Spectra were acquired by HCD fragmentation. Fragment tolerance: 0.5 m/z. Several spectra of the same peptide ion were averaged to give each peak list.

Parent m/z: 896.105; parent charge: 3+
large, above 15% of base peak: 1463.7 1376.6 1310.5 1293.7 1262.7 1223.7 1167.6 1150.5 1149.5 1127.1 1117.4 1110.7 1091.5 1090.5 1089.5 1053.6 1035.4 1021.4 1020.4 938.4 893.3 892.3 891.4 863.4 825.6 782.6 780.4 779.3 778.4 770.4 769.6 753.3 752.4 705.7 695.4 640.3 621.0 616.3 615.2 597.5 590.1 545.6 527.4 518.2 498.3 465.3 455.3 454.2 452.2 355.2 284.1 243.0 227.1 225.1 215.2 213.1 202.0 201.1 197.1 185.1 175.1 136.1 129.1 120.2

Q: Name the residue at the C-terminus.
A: Residue: arginine (R).

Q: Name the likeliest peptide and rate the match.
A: ELDNGKLPADVASNLEELYYNYR
Confidence: 99%

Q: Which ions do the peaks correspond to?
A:
136.1	immonium Y
175.1	y1
215.2	a2
225.1	b2-H2O
243.0	b2
452.2	y3
454.2	b4-H2O
527.4	b10^2
615.2	y4
616.3	y4 isotope
640.3	b6-NH3
752.4	b7-H2O
769.6	b15^2
770.4	b7
778.4	y5
779.3	y5 isotope
891.4	y6
892.3	y6 isotope
938.4	b9
1020.4	y7
1021.4	y7 isotope
1035.4	b10-H2O
1053.6	b10
1149.5	y8
1150.5	y8 isotope
1223.7	b12
1262.7	y9
1310.5	b13
1376.6	y10
1463.7	y11

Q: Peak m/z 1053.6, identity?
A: The peak at m/z 1053.6 comes from b10, that is, the first 10 residues (ELDNGKLPAD), charge 1+.